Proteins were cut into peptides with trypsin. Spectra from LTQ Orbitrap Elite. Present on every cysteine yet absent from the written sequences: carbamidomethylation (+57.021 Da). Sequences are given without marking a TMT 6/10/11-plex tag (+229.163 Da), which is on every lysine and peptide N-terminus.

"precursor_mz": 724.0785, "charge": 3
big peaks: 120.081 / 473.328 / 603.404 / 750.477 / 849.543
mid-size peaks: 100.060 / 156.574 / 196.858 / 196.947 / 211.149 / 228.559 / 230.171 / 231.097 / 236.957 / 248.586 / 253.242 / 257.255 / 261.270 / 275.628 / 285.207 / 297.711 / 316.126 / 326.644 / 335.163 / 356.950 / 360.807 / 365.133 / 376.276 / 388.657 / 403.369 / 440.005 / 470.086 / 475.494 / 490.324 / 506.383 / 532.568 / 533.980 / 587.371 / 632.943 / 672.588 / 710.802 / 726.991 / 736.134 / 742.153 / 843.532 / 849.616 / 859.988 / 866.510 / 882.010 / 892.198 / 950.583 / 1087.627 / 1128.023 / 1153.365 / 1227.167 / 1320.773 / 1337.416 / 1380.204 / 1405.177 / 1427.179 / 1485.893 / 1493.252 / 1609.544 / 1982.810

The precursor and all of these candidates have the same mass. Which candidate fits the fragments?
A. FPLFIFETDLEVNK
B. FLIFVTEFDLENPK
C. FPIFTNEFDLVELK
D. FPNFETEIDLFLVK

(B)
The number of matched b and y ions is 3 for A, 8 for B, 2 for C and 1 for D.

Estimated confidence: 99%
Labelled peaks:
immonium F: 120.081
intact tag: 230.171
y1+: 376.276
y2+: 473.328
b2+: 490.324
y3+: 587.371
b3+: 603.404
b4+: 750.477
b5+: 849.543
b6+: 950.583